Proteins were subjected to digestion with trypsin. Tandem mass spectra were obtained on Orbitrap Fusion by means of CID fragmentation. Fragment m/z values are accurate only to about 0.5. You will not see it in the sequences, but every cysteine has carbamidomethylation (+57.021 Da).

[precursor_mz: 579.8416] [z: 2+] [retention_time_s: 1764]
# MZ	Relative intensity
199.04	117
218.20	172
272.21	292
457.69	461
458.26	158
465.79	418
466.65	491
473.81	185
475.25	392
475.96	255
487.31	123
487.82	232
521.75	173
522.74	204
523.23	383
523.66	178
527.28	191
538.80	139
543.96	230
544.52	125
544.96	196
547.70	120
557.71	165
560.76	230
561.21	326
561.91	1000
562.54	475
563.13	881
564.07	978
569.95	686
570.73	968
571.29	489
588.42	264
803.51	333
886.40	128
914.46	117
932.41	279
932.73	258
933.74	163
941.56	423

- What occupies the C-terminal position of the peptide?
  That is lysine (K).

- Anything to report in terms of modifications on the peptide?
  No, none.

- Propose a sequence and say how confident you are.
  #1 LLESKIQEAK, probability 99%

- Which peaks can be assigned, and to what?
  * 570.73 = precursor-18^2
* 466.65 = y8^2
* 941.56 = b8
* 475.25 = y4
* 523.23 = y9^2
* 803.51 = y7
* 932.41 = y8
* 588.42 = y5
* 218.20 = y2
* 914.46 = y8-18
* 199.04 = a2